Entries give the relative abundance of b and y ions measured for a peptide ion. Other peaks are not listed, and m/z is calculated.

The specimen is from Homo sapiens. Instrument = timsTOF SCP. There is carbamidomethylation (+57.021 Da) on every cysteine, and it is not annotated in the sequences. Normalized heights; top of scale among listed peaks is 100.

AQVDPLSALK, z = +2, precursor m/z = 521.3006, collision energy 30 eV
Masse 260.20 Int. 100 "y2" / Masse 331.23 Int. 88 "y3" / Masse 414.20 Int. 73 "b4" / Masse 418.27 Int. 42 "y4" / Masse 531.35 Int. 67 "y5" / Masse 628.40 Int. 45 "y6"
Masse 743.43 Int. 35 "y7" / Masse 842.50 Int. 37 "y8"

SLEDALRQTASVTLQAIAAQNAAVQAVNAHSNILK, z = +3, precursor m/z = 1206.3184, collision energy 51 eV
Masse 574.36 Int. 59 "y5" / Masse 711.41 Int. 61 "y6" / Masse 718.40 Int. 73 "y14^2" / Masse 842.95 Int. 100 "b16^2" / Masse 896.49 Int. 18 "y8" / Masse 995.56 Int. 55 "y9"
Masse 1293.73 Int. 62 "y12" / Masse 1549.84 Int. 18 "y15"

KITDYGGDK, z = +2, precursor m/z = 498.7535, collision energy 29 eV
Masse 242.19 Int. 39 "b2" / Masse 319.16 Int. 55 "y3" / Masse 343.23 Int. 48 "b3" / Masse 376.18 Int. 96 "y4" / Masse 458.26 Int. 54 "b4" / Masse 539.25 Int. 99 "y5"
Masse 621.32 Int. 54 "b5" / Masse 654.27 Int. 90 "y6" / Masse 755.32 Int. 100 "y7" / Masse 850.39 Int. 59 "b8" / Masse 868.40 Int. 39 "y8"

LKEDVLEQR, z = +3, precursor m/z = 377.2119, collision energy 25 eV
Masse 303.18 Int. 48 "y2" / Masse 371.23 Int. 17 "b3" / Masse 432.22 Int. 100 "y3" / Masse 486.26 Int. 52 "b4" / Masse 508.77 Int. 15 "y8^2" / Masse 545.30 Int. 47 "y4"
Masse 585.32 Int. 20 "b5" / Masse 644.37 Int. 15 "y5" / Masse 759.40 Int. 8 "y6" / Masse 888.44 Int. 14 "y7"

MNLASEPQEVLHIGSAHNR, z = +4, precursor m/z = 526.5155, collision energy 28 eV
Masse 246.09 Int. 37 "b2" / Masse 321.16 Int. 33 "y6^2" / Masse 359.17 Int. 31 "b3" / Masse 377.70 Int. 32 "y7^2" / Masse 426.22 Int. 39 "y3" / Masse 430.21 Int. 55 "b4"
Masse 446.23 Int. 88 "y8^2" / Masse 497.26 Int. 32 "y4" / Masse 502.77 Int. 58 "y9^2" / Masse 517.24 Int. 27 "b5" / Masse 552.31 Int. 38 "y10^2" / Masse 584.29 Int. 26 "y5"
Masse 616.83 Int. 58 "y11^2" / Masse 641.31 Int. 85 "y6" / Masse 646.29 Int. 7 "b6" / Masse 680.86 Int. 36 "y12^2" / Masse 729.38 Int. 55 "y13^2" / Masse 754.40 Int. 100 "y7"
Masse 793.91 Int. 24 "y14^2" / Masse 837.42 Int. 36 "y15^2" / Masse 872.94 Int. 32 "y16^2" / Masse 891.45 Int. 21 "y8" / Masse 1004.54 Int. 25 "y9" / Masse 1103.61 Int. 22 "y10"

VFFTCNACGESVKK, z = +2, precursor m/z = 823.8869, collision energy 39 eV
Masse 275.21 Int. 64 "y2" / Masse 374.28 Int. 50 "y3" / Masse 394.21 Int. 90 "b3" / Masse 461.31 Int. 90 "y4" / Masse 495.26 Int. 67 "b4" / Masse 590.35 Int. 96 "y5"
Masse 647.37 Int. 28 "y6" / Masse 769.33 Int. 56 "b6" / Masse 807.40 Int. 92 "y7" / Masse 840.37 Int. 49 "b7" / Masse 878.44 Int. 58 "y8" / Masse 992.48 Int. 100 "y9"
Masse 1152.51 Int. 8 "y10" / Masse 1253.56 Int. 48 "y11" / Masse 1400.63 Int. 20 "y12"

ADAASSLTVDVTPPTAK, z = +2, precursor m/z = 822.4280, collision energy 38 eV
Masse 258.11 Int. 33 "b3" / Masse 329.15 Int. 26 "b4" / Masse 416.18 Int. 20 "b5" / Masse 416.25 Int. 12 "y4" / Masse 503.21 Int. 42 "b6" / Masse 513.30 Int. 100 "y5"
Masse 614.35 Int. 8 "y6" / Masse 616.29 Int. 28 "b7" / Masse 713.42 Int. 20 "y7" / Masse 717.34 Int. 26 "b8" / Masse 816.41 Int. 28 "b9" / Masse 828.45 Int. 28 "y8"
Masse 927.51 Int. 56 "y9" / Masse 931.44 Int. 23 "b10" / Masse 1028.56 Int. 20 "y10" / Masse 1030.51 Int. 48 "b11" / Masse 1131.55 Int. 25 "b12" / Masse 1141.65 Int. 17 "y11"
Masse 1228.68 Int. 31 "y12" / Masse 1315.71 Int. 24 "y13" / Masse 1497.74 Int. 25 "b16"